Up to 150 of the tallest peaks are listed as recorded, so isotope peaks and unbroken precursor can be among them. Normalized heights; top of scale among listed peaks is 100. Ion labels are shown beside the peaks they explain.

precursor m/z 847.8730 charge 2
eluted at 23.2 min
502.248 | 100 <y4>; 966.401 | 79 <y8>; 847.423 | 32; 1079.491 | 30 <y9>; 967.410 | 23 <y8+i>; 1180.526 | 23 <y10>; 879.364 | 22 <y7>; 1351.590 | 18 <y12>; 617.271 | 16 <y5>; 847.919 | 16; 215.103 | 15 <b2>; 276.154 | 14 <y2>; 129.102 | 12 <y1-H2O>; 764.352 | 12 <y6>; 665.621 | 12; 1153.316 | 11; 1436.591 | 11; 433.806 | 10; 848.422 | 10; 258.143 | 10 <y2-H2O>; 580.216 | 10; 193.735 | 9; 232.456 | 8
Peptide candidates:
* VDEGNTLSDFDPEEK, 99%
Modifications: none | Formula: C71H107N17O31 | Error: -0.3 ppm | Share of listed intensity explained: 75% | Cleavages seen: 10 of 14 | Protein: Elongation factor G (fusA, A0A4P9CBN8) | Position in protein: 42-56 | Species: Eubacterium maltosivorans

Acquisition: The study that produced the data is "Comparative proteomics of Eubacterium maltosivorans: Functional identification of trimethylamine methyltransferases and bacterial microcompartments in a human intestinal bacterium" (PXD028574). Organism(s): Eubacterium maltosivorans. Sample details: material: cells; medium: basal medium with 2.5 g/L peptone and 2.5 g/L yeast extract; treatment: carnitine; dose: 20 mM; time: late exponential phase. The protease here was trypsin. For these measurements the instrument was Orbitrap Exploris 480 and fragmentation was done by HCD.